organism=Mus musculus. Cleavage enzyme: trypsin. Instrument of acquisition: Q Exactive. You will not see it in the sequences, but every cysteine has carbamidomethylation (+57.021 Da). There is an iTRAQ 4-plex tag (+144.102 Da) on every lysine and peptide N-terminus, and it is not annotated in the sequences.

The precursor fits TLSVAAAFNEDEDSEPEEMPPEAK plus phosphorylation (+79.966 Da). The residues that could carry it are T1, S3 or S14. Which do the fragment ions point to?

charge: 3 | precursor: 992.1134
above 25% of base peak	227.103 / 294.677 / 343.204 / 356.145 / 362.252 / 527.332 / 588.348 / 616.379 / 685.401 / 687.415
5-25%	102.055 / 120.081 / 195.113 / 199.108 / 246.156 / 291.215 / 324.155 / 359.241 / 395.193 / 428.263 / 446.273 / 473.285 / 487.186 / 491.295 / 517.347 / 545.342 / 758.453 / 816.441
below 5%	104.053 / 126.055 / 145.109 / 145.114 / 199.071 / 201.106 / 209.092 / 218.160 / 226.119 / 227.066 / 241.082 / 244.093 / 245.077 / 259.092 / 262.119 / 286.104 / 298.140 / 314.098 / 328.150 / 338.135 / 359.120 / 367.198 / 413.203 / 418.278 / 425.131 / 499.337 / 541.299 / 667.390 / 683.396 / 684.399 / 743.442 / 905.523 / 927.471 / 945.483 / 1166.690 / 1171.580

Fits S14, not S3: b5 at 616.379, b6 at 687.415 and b7 at 758.453. A modification at S14 accounts for b5 at 616.379, b6 at 687.415 and b7 at 758.453, whereas one at T1 does not. TLSVAAAFNEDEDS(+79.97)EPEEMPPEAK, with S14 as the site.

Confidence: secure, 99%
Annotated peaks: 685.40 y5; 588.35 y4; 343.20 y5^2; 362.25 y2; 616.38 b5; 687.42 b6; 356.15 int. EPE; 227.10 int. EP; 294.68 y4^2; 527.33 b4-H2O; 758.45 b7; 291.22 y1; 446.27 b3; 199.11 int. EP-CO; 428.26 b3-H2O; 545.34 b4; 491.30 y3; 120.08 immonium F; 816.44 y6; 359.24 b2; 473.29 y3-H2O; 324.16 int. PPE; 487.19 int. PEEM; 517.35 a4; 102.06 immonium E; 395.19 int. PPEA; 195.11 int. PP; 246.16 b1; 145.11 cleaved tag; 259.09 int. EE; 244.09 int. NE; 245.08 int. ED; 338.14 int. EPE-H2O; 104.05 immonium M; 1171.58 y9; 262.12 int. FN; 667.39 y5-H2O; 905.52 b8; 945.48 y7; 227.07 int. ED-H2O; 359.12 int. NED; 218.16 a1; 418.28 a3; 298.14 int. PEA; 209.09 int. EP-H2O; 241.08 int. EE-H2O; 927.47 y7-H2O